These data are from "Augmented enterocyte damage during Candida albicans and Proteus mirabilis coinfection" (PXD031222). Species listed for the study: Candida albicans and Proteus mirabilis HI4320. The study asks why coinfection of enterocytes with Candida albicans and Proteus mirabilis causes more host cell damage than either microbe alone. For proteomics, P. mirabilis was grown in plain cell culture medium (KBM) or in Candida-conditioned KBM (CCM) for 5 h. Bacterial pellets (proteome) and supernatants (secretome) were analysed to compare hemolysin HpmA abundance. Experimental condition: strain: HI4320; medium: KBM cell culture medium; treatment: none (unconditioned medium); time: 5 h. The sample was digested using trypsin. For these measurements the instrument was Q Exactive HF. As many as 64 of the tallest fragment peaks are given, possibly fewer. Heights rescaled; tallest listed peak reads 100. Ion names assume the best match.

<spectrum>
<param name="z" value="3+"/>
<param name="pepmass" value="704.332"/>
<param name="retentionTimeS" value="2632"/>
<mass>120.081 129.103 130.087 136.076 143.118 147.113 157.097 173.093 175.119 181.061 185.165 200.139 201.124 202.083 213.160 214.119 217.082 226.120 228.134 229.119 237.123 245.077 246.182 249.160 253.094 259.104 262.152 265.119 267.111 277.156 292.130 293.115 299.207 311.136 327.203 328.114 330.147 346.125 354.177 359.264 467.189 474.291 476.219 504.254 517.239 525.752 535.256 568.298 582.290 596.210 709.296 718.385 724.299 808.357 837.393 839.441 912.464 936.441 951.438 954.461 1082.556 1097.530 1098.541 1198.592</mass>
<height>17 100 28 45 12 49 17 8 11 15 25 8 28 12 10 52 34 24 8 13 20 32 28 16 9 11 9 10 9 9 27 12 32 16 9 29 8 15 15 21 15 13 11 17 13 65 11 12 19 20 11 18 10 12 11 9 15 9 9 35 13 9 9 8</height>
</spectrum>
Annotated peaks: y1+ +R 175.119, y2+ +S 262.152, y4+ +QN 504.254, y6+ +TI 718.385, y8+ +GH 912.464, y11+ +TGQ 1198.592, b2+ +DE 245.077, b3+ +T 346.125, b3-H2O+ 328.114, a2+ 217.082, immonium Y 136.076
What it could be:
- DETYLYQTGQGHTIQNSR 99%
Modified residues: none; Matched intensity: 19%; Bond coverage: 8 of 17; Source protein: Peptide chain release factor 3 (prfC, B4EWB0); Position in protein: 188-205; Stretches of unproven order: D1-E2, Y4-Q7, T8-Q10, G11-H12, T13-I14, Q15-N16